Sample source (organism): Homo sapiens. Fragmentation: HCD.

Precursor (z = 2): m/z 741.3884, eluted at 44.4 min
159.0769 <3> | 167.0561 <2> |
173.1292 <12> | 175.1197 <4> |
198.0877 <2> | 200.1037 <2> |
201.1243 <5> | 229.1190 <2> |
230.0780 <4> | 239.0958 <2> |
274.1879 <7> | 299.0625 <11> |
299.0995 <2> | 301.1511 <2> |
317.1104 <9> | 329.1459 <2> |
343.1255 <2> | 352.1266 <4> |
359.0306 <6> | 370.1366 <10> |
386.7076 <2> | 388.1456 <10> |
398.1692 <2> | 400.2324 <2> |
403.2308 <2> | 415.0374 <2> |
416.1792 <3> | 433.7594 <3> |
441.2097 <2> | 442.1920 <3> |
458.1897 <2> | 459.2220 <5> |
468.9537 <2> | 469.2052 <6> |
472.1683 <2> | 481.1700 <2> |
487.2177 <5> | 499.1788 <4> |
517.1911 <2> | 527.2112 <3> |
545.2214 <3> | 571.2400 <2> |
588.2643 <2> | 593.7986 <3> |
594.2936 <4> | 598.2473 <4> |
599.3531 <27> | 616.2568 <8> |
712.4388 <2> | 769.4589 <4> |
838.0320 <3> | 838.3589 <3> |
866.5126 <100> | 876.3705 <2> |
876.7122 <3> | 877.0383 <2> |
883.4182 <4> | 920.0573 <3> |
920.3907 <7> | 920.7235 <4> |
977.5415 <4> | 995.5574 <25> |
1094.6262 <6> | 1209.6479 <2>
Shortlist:
#1 ASGGDVEPGLPVEVR (99%)
Modifications: none
Molecular formula: C63H104N18O23
Theoretical neutral mass: 1480.7522 Da
Precursor error: +6.8 ppm
Measured neutral mass: 1480.762 Da
Order not shown by the fragments: A1-S2, P11-V12
Peak labels:
159.0769 <3> (b2) | 167.0561 <2> (unknown) |
173.1292 <12> (unknown) | 175.1197 <4> (y1) |
198.0877 <2> (b3-18) | 200.1037 <2> (unknown) |
201.1243 <5> (internal VE-28) | 229.1190 <2> (internal VE) |
230.0780 <4> (internal GGD) | 239.0958 <2> (unknown) |
274.1879 <7> (y2) | 299.0625 <11> (unknown) |
299.0995 <2> (unknown) | 301.1511 <2> (unknown) |
317.1104 <9> (internal SGGD) | 329.1459 <2> (internal GGDV) |
343.1255 <2> (unknown) | 352.1266 <4> (unknown) |
359.0306 <6> (unknown) | 370.1366 <10> (b5-18) |
386.7076 <2> (unknown) | 388.1456 <10> (b5) |
398.1692 <2> (unknown) | 400.2324 <2> (unknown) |
403.2308 <2> (y3) | 415.0374 <2> (unknown) |
416.1792 <3> (unknown) | 433.7594 <3> (y8(2+)) |
441.2097 <2> (unknown) | 442.1920 <3> (unknown) |
458.1897 <2> (unknown) | 459.2220 <5> (a6) |
468.9537 <2> (unknown) | 469.2052 <6> (b6-18) |
472.1683 <2> (unknown) | 481.1700 <2> (unknown) |
487.2177 <5> (b6) | 499.1788 <4> (unknown) |
517.1911 <2> (unknown) | 527.2112 <3> (unknown) |
545.2214 <3> (unknown) | 571.2400 <2> (unknown) |
588.2643 <2> (a7) | 593.7986 <3> (unknown) |
594.2936 <4> (unknown) | 598.2473 <4> (b7-18) |
599.3531 <27> (y5) | 616.2568 <8> (b7) |
712.4388 <2> (y6) | 769.4589 <4> (y7) |
838.0320 <3> (unknown) | 838.3589 <3> (unknown) |
866.5126 <100> (y8) | 876.3705 <2> (unknown) |
876.7122 <3> (unknown) | 877.0383 <2> (unknown) |
883.4182 <4> (b10) | 920.0573 <3> (unknown) |
920.3907 <7> (unknown) | 920.7235 <4> (unknown) |
977.5415 <4> (y9-18) | 995.5574 <25> (y9) |
1094.6262 <6> (y10) | 1209.6479 <2> (y11)